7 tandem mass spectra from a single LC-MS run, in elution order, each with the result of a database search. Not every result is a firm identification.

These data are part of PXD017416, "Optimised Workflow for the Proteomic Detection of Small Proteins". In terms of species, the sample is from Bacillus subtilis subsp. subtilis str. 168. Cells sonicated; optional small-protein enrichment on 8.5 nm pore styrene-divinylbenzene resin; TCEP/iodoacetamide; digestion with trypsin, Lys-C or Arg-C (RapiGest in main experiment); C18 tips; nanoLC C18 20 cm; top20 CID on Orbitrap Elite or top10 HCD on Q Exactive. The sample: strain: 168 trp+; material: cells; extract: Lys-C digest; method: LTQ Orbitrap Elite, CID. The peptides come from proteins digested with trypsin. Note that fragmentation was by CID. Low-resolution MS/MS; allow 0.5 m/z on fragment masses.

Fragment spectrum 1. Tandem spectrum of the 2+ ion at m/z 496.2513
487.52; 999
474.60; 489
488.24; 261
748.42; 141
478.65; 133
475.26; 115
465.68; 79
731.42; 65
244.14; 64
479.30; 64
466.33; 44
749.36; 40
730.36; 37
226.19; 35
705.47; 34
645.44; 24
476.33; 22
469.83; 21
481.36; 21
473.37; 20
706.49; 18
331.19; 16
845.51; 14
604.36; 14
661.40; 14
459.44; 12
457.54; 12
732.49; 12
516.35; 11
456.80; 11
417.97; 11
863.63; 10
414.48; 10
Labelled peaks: y(2) 244.14; y(6) 645.44; b(3) 476.33; b(4) 604.36; b(5) 661.40; b(6) 748.42; b(7) 845.51; y(2)-18 226.19; b(6)-18 730.36; b(6)-17 731.42; p-18^2 487.52; p-17^2 488.24; b(6)-17+i 732.49; b(6)+i 749.36
Best candidate: (carb)-FREQGSPK, probability 85%
Calculated mass: 990.4883 Da
Bond coverage: 6 of 7
Species: Bacillus subtilis
Measured neutral mass: 990.488 Da
Residues whose order the peaks leave open: F1-R2

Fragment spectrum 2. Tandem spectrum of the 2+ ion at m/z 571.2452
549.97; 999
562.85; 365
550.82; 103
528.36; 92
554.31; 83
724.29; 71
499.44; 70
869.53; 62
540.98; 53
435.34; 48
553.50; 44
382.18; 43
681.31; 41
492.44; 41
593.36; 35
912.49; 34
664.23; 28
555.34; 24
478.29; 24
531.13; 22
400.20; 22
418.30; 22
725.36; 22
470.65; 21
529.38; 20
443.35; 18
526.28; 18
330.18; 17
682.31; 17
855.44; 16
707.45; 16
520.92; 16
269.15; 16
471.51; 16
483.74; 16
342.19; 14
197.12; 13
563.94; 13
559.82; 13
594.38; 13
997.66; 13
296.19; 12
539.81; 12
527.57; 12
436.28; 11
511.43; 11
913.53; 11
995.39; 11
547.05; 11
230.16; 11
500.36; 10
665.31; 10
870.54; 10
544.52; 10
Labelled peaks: y(3) 478.29; y(4) 593.36; y(5) 724.29; y(7) 912.49; y(8)^2 492.44; b(5) 418.30; b(7) 664.23; b(5)-18 400.20; b(6)-18 531.13; y(4)+i 594.38; b(7)+i 665.31; y(5)+i 725.36; y(7)+i 913.53
Best candidate: TGAGMMDC(cam)K(carb)K, probability 85%
Calculated mass: 1140.4726 Da
Bond coverage: 5 of 9
Species: Bacillus subtilis
Measured neutral mass: 1140.476 Da
Residues whose order the peaks leave open: T1-G2, G4-M5, C8-K10

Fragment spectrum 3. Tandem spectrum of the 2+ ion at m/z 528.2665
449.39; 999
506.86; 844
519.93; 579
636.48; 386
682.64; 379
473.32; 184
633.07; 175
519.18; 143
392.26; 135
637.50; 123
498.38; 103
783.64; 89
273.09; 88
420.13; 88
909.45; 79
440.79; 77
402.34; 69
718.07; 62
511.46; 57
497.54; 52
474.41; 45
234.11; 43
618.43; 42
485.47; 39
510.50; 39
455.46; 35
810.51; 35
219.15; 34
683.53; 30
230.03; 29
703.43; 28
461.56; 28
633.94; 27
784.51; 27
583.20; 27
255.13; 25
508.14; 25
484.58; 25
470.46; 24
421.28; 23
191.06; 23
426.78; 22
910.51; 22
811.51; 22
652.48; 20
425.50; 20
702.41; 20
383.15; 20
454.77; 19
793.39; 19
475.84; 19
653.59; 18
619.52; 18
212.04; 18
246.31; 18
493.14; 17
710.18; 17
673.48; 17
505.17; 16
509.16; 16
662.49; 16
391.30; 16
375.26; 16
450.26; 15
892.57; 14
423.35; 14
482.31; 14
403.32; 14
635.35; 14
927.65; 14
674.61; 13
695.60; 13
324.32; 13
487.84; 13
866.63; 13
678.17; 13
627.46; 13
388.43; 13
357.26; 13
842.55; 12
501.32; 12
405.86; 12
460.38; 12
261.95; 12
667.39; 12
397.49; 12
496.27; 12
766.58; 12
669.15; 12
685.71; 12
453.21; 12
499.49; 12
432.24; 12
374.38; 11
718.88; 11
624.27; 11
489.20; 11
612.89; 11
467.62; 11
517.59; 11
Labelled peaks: y(3) 402.34; y(4) 473.32; y(5) 636.48; y(6) 783.64; y(7)^2 449.39; b(2) 273.09; b(3) 420.13; b(4) 583.20; b(6) 810.51; b(7) 909.45; y(5)-18 618.43; b(2)-18 255.13; a(3) or y(6)^2 392.26; p-18^2 519.18; y(3)+i 403.32; b(3)+i 421.28; y(4)+i 474.41; y(5)-18+i 619.52; y(5)+i 637.50; y(6)+i 784.51; b(6)+i 811.51; b(7)+i 910.51
Best candidate: (carb)-DNFYARVK, probability 85%
Calculated mass: 1054.5196 Da
Bond coverage: 7 of 7
Species: Bacillus subtilis
Measured neutral mass: 1054.518 Da
Residues whose order the peaks leave open: none

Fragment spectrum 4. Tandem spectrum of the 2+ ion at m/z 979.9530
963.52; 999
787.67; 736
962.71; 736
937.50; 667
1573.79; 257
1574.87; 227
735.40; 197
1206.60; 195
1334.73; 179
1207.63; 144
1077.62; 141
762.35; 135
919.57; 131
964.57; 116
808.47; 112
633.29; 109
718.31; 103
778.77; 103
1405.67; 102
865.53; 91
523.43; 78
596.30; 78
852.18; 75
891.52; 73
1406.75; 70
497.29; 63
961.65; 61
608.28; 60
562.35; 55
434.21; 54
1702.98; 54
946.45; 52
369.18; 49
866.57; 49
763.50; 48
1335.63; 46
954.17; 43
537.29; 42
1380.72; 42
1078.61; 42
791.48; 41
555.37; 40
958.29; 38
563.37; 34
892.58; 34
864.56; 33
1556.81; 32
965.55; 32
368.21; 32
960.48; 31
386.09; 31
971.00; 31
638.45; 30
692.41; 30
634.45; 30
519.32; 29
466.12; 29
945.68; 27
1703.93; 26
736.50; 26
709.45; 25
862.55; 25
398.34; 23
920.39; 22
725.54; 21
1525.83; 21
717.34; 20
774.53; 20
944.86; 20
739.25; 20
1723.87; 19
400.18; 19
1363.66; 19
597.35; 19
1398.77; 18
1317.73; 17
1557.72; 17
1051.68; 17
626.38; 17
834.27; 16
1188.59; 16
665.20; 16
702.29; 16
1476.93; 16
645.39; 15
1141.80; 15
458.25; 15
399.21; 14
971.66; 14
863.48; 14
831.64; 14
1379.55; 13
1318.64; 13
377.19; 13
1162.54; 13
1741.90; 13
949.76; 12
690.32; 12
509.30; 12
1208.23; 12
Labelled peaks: y(4) 434.21; y(5) 562.35; y(6) 633.29; y(7) 762.35; y(8) 891.52; y(10) 1077.62; y(11) 1206.60; y(12) 1334.73; y(13) 1405.67; y(15) 1573.79; y(15)^2 787.67; y(16) 1702.98; y(16)^2 852.18; b(3) 386.09; b(14) 1525.83; y(9)-18 960.48; y(15)-17 1556.81; b(3)-18 368.21; b(3)-17 369.18; b(4)-17 466.12; b(5)-17 537.29; b(6)-17 608.28; b(7)-18 735.40; b(8)-18 864.56; b(8)-17 865.53; b(9)-18 963.52; b(13)-17 1380.72; a(7) 725.54; p-18^2 971.00; y(6)+i 634.45; y(7)+i 763.50; b(8)-17+i 866.57; y(8)+i 892.58; y(10)+i 1078.61; y(11)+i 1207.63; y(12)+i 1335.63; y(13)+i 1406.75; y(15)-17+i 1557.72; y(15)+i 1574.87; y(16)+i 1703.93
Best candidate: (cam)-QAEPAAQEVSEEAQSEAK, probability 30%
Measured neutral mass: 1957.891 Da

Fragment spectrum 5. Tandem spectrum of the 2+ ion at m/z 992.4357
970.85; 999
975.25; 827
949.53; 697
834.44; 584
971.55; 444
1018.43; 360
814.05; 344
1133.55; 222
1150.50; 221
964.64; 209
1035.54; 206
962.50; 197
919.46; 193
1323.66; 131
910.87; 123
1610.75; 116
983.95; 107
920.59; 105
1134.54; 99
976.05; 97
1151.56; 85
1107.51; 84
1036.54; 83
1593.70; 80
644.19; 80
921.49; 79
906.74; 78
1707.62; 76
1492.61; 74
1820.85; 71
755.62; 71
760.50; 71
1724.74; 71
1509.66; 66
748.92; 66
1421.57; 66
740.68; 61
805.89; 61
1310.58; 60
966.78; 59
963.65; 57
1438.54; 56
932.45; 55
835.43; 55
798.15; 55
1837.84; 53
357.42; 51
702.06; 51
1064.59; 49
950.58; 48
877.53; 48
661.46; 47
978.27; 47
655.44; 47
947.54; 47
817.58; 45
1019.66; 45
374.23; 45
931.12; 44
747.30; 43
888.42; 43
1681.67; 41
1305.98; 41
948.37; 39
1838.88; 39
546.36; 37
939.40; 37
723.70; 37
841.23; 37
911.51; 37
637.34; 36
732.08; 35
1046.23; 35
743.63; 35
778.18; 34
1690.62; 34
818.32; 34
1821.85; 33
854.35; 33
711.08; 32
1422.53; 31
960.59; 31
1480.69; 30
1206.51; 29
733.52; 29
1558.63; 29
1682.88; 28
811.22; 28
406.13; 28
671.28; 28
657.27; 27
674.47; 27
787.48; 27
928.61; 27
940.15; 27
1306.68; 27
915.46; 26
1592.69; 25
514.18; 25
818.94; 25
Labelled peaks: y(3) 374.23; y(5) 546.36; y(6) 674.47; y(7) 834.44; y(8) 949.53; y(9) 1064.59; y(11) 1323.66; y(13)^2 814.05; b(5) 661.46; b(6) 760.50; b(8) 1035.54; b(9) 1150.50; b(10) 1310.58; b(11) 1438.54; b(12) 1509.66; b(13) 1610.75; b(14) 1724.74; b(15) 1837.84; b(15)^2 919.46; y(8)-17 932.45; y(10)-18 1206.51; y(11)-17 1306.68; b(8)-17 1018.43; b(9)-17 1133.55; b(11)-17 1421.57; b(12)-17 1492.61; b(13)-18 1592.69; b(13)-17 1593.70; b(15)-17 1820.85; y(7)+i 835.43; y(8)+i 950.58; b(8)+i 1036.54; b(9)-17+i 1134.54; b(9)+i 1151.56; b(11)-17+i 1422.53; b(15)-17+i 1821.85; b(15)+i 1838.88
Best candidate: (carb)-ANEFRVC(cam)DDC(cam)QATNIK, probability 80%
Measured neutral mass: 1982.857 Da

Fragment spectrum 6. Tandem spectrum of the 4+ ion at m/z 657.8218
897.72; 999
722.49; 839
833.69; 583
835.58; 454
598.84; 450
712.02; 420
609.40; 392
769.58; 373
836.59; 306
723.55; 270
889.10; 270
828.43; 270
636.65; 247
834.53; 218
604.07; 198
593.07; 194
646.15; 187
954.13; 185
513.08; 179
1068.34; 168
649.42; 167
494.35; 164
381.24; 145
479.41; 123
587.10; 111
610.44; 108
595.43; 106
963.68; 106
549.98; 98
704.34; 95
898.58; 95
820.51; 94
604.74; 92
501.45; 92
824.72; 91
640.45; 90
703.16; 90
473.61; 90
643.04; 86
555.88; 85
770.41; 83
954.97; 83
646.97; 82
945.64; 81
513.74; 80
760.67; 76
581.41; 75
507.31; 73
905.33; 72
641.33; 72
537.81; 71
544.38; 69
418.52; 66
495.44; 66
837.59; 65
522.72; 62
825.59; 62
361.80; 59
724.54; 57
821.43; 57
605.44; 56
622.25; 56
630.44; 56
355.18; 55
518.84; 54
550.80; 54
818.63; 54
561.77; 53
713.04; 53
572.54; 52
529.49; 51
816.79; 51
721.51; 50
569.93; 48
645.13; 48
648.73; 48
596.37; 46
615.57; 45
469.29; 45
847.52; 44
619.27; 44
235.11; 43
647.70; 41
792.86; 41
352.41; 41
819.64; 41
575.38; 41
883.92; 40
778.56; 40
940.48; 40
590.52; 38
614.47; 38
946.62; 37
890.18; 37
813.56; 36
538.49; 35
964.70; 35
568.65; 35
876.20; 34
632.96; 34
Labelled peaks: y(3) 381.24; y(4) 494.35; y(5) 609.40; y(6) 722.49; y(7) 835.58; y(8) 963.68; b(6) 721.51; b(7) 820.51; b(8)^2 479.41; b(13)^2 769.58; b(14)^2 833.69; b(15)^2 897.72; b(15)^3 598.84; b(16)^2 954.13; b(18)^2 1068.34; b(8)-17 940.48; y(10)^2 or y(15)^3 604.07; b(16)^3 or y(16)^3 636.65; b(6)-17 or y(18)^3 704.34; y(4)+i 495.44; y(5)+i 610.44; y(6)+i 723.55; b(7)+i 821.43; y(8)+i 964.70
Best candidate: (carb)-RGMMTTVHSYTNDQQILDLPHK, probability 60%
Measured neutral mass: 2627.258 Da

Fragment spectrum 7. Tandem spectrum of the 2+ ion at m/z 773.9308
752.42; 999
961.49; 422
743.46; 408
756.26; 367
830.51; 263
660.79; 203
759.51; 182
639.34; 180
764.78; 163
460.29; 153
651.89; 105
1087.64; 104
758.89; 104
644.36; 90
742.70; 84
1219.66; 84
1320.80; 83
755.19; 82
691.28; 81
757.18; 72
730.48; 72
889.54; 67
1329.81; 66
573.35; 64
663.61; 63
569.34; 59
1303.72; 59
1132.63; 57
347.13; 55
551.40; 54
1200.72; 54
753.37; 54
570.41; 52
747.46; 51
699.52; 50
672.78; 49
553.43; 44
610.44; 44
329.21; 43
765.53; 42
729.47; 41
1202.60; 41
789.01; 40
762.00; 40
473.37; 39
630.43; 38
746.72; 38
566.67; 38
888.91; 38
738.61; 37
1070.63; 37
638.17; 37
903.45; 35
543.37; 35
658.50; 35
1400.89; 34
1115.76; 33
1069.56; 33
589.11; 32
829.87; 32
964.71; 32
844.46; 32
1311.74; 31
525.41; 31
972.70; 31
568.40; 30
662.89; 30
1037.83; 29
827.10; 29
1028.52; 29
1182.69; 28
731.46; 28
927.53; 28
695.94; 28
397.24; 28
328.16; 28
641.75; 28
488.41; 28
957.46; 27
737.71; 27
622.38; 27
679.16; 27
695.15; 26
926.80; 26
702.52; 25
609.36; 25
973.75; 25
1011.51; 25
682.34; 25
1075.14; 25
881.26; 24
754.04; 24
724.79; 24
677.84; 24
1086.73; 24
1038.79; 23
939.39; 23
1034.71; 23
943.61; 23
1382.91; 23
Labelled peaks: y(3) 347.13; y(4) 460.29; y(5) 573.35; y(6) 644.36; y(7) 759.51; y(8) 830.51; y(9) 961.49; y(10) 1132.63; y(11) 1219.66; y(12) 1320.80; y(12)^2 660.79; b(8) 903.45; b(10) 1087.64; b(11) 1200.72; b(12) 1329.81; b(13) 1400.89; y(3)-18 329.21; y(9)-18 943.61; y(11)-17 1202.60; y(12)-17 1303.72; y(12)-18^2 651.89; b(4)-18 397.24; b(5)-18 568.40; b(5)-17 569.34; b(9)-17 957.46; b(10)-18 1069.56; b(10)-17 1070.63; b(11)-18 1182.69; b(12)-18 1311.74; p-18^2 764.78
Best candidate: LLTSK(carb)MADAILEAK, probability 90%
Calculated mass: 1545.8436 Da
Bond coverage: 12 of 13
Species: Bacillus subtilis
Measured neutral mass: 1545.847 Da
Residues whose order the peaks leave open: none